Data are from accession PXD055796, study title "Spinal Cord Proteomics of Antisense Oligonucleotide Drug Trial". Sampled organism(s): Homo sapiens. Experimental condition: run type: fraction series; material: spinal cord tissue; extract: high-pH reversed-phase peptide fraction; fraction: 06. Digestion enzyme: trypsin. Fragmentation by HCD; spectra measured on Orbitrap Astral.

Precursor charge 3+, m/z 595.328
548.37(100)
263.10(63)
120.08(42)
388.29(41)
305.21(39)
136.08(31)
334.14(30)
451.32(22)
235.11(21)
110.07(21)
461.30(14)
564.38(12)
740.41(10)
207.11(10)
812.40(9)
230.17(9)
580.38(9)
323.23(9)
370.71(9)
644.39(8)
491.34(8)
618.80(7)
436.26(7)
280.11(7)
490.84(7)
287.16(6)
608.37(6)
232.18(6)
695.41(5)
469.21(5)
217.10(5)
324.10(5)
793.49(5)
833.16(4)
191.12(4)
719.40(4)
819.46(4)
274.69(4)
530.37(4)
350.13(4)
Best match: FDAYC[+57.0215]FK[+304.2071]PK[+304.2071] [99%]
Modified residues: carbamidomethylation on C5, a TMTpro tag on K7 and a TMTpro tag on K9
Calculated mass: 1782.9624 Da
Intensity explained: 68%
Bond coverage: 7 of 8
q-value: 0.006
Stretches of unproven order: F1-D2
Fragment ions: y2 548.37; b2 263.10; immonium F 120.08; cleaved tag 305.21; immonium Y 136.08; b3 334.14; y1 451.32; a2 235.11; y4 2+ 564.38; internal C[+57.0215]FK[+304.2071] 740.41; internal FK[+304.2071] 580.38; y5 2+ 644.39; y3 2+ iso1 491.34; b7 2+ 618.80; y3 2+ 490.84; internal YC[+57.0215] 324.10; y2 2+ 274.69; internal DAY 350.13